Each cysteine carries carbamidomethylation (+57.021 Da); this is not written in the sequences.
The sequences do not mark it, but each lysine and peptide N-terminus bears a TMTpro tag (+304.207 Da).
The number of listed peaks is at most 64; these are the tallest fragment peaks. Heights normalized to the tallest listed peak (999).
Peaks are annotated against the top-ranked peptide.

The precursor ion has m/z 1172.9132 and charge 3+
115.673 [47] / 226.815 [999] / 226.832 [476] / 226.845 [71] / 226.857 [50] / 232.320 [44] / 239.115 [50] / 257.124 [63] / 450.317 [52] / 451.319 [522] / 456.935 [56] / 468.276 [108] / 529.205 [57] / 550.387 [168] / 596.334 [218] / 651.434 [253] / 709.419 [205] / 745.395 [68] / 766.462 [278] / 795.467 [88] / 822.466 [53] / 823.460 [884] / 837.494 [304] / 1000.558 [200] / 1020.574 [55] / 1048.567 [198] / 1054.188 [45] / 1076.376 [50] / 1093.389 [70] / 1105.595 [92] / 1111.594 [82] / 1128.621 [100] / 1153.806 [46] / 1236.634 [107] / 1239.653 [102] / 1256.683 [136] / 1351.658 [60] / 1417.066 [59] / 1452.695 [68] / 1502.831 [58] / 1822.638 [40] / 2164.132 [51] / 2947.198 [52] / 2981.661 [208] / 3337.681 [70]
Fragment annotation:
257.124 → internal QQ
451.319 → y1
468.276 → b1
529.205 → internal PQGMD
550.387 → y2
596.334 → b2
651.434 → y3
709.419 → b3
766.462 → y4
795.467 → a4
823.460 → b4
837.494 → y5
1000.558 → y6
1020.574 → a6
1048.567 → b6
1105.595 → b7
1111.594 → y7-NH3
1128.621 → y7
1236.634 → b8
1239.653 → y8-NH3
1256.683 → y8
1351.658 → b9
1452.695 → b10
Candidates, best first:
1) YQLNPQGMDTSNM(ox)DVFVQQYADTVK, 99%
Chemical formula: C141[13C]14H240N34[15N]4O50S2 | Theoretical neutral mass: 3515.7198 Da | Matched intensity: 62% | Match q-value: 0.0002

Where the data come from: The proteins had been digested by trypsin. MS/MS acquired on Orbitrap Fusion Lumos.